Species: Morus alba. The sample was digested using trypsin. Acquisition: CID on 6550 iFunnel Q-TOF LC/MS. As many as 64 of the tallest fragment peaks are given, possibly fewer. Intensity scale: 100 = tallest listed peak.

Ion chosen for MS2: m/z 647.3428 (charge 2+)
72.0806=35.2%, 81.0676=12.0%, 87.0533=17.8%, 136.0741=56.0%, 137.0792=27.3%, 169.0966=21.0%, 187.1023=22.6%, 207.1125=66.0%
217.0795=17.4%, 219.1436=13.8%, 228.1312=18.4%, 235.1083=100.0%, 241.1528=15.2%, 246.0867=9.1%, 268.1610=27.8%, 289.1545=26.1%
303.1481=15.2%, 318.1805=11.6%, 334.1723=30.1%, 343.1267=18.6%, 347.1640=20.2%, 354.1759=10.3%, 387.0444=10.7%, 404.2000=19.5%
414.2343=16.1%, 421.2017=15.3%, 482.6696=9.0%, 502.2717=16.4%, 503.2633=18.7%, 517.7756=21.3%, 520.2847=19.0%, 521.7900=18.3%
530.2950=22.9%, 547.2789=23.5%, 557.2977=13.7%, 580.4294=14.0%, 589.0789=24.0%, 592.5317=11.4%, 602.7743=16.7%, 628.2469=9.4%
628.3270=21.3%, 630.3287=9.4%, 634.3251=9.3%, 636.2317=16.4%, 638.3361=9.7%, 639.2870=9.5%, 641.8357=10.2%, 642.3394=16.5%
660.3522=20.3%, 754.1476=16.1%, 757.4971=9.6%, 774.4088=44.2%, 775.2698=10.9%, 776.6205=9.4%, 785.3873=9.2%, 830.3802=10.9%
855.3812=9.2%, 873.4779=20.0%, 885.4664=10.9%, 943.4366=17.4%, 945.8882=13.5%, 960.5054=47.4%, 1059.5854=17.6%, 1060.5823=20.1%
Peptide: AYVSVNLSLGDR
Estimated confidence: 0.99
Competing matches: nothing close
Molecular formula: C56H92N16O19; Theoretical neutral mass: 1292.6725 Da; Error: -1.1 ppm; Backbone bonds with an ion: 7 of 11; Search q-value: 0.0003; Protein: Eukaryotic translation initiation factor 3 subunit F (L484_026379, W9RL72); Protein positions: 127-138; Precursor neutral mass: 1292.671 Da; Residues the ladder does not order: A1-Y2, S8-L9, G10-R12
Ions assigned:
72.0806 → V immonium
136.0741 → Y immonium
207.1125 → a2
235.1083 → b2
334.1723 → b3
347.1640 → y3
414.2343 → internal SVNL
421.2017 → b4
502.2717 → b5-H2O
520.2847 → b5
521.7900 → y10-NH3^2
530.2950 → y10^2
547.2789 → y5
634.3251 → b6
638.3361 → parent-H2O^2
774.4088 → y7
873.4779 → y8
960.5054 → y9
1059.5854 → y10
1060.5823 → y10+i